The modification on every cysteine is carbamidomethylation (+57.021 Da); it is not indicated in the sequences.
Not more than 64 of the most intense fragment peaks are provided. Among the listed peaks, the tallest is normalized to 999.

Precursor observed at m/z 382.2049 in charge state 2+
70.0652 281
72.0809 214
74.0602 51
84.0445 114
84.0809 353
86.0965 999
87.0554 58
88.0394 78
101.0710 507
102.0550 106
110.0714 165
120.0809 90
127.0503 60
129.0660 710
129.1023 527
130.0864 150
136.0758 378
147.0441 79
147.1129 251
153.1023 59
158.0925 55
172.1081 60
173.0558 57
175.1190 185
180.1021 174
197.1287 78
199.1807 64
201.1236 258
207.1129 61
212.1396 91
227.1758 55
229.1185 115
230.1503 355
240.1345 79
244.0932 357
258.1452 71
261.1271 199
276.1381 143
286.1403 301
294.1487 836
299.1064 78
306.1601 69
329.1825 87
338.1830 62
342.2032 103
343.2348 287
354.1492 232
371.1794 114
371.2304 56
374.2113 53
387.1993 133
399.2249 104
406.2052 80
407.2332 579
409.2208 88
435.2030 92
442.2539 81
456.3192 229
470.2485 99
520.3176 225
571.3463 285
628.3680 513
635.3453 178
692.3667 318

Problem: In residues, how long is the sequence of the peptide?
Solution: 7 residues in total.

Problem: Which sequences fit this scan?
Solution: AGDIIM(+15.99)K
Match confidence: 99%

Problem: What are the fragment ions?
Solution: 84.0809: K-NH3 immonium | 86.0965: L/I immonium | 88.0394: D immonium | 101.0710: a2 | 129.0660: b2 | 129.1023: y1-H2O | 130.0864: y1-NH3 | 147.1129: y1 | 173.0558: int GD | 199.1807: int II-CO | 201.1236: int DI-CO | 227.1758: int II | 229.1185: int DI | 230.1503: y2-CH4SO | 244.0932: b3 | 261.1271: int IM(+15.99) | 276.1381: y2-H2O | 286.1403: int GDI | 294.1487: y2 | 342.2032: int DII | 343.2348: y3-CH4SO | 374.2113: int IIM(+15.99) | 399.2249: int GDII | 407.2332: y3 | 456.3192: y4-CH4SO | 520.3176: y4 | 571.3463: y5-CH4SO | 628.3680: y6-CH4SO | 635.3453: y5 | 692.3667: y6

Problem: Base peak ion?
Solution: Assignment for m/z 86.0965: L/I immonium, i.e. the immonium ion of leucine or isoleucine.

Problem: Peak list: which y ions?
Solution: y1, y2, y3, y4, y5 and y6.

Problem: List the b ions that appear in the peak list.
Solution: b2 and b3.

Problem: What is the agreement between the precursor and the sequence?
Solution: A theoretical m/z of 382.2046 puts the error at +0.9 ppm.